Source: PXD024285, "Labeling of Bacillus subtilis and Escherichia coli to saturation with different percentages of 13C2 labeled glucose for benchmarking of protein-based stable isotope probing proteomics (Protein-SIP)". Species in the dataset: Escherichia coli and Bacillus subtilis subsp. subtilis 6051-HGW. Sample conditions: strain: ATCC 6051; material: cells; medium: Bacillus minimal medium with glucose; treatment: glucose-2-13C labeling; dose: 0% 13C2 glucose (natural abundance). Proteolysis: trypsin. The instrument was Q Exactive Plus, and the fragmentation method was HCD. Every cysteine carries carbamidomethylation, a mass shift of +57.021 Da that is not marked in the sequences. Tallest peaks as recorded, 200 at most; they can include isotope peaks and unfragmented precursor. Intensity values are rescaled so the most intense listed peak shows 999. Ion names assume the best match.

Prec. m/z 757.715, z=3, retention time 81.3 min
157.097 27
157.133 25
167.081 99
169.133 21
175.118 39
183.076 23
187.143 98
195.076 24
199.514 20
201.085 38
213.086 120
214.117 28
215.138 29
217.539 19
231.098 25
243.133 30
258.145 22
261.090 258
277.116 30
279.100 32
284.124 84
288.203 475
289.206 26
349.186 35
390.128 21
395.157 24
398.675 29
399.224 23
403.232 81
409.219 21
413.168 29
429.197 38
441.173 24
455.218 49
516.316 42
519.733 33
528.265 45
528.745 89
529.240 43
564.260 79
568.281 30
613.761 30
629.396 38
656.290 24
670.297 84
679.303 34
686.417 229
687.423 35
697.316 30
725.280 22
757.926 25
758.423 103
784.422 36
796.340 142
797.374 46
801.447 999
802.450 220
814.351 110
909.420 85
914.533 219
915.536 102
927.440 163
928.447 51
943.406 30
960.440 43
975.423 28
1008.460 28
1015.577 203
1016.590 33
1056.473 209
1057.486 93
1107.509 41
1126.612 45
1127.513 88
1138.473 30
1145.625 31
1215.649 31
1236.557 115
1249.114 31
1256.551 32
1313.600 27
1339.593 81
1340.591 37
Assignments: 175.12 [y1], 288.20 [y2], 403.23 [y3], 516.32 [y4], 629.40 [y5], 686.42 [y6], 801.45 [y7], 914.53 [y8], 1015.58 [y9], 1215.65 [y11], 409.22 [b4], 656.29 [b6], 814.35 [b8], 927.44 [b9], 1056.47 [b10], 528.75 [b10^2], 1127.51 [b11], 564.26 [b11^2], 1256.55 [b12], 679.30 [b13^2], 784.42 [y7-NH3], 1126.61 [y10-H2O], 796.34 [b8-H2O], 398.68 [b8-H2O^2], 909.42 [b9-H2O], 455.22 [b9-H2O^2], 519.73 [b10-H2O^2], 1339.59 [b13-H2O], 670.30 [b13-H2O^2], 157.13 [a2], 183.08 [int(EA-H2O)], 187.14 [int(TI-CO)], 201.09 [int(EA)], 213.09 [int(ET-H2O)], 215.14 [int(TI)], 231.10 [int(ET)], 243.13 [int(IE)], 399.22 [int(IN[+0.9840]GL)], 289.21 [y2 iso1], 687.42 [y6 iso1], 802.45 [y7 iso1], 915.54 [y8 iso1], 928.45 [b9 iso1], 1340.59 [b13-H2O iso1]
Ranked matches: {"LASHSCGTIEAETIN[+0.9840]GLIDLR": "99%"}
Modified residues: deamidation on N15
Molecular formula: C95H159N27O35S
Calculated monoisotopic mass: 2270.1213 Da
Matched intensity: 73%
Bond coverage: 15 of 20
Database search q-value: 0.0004
Measured neutral mass: 2270.123 Da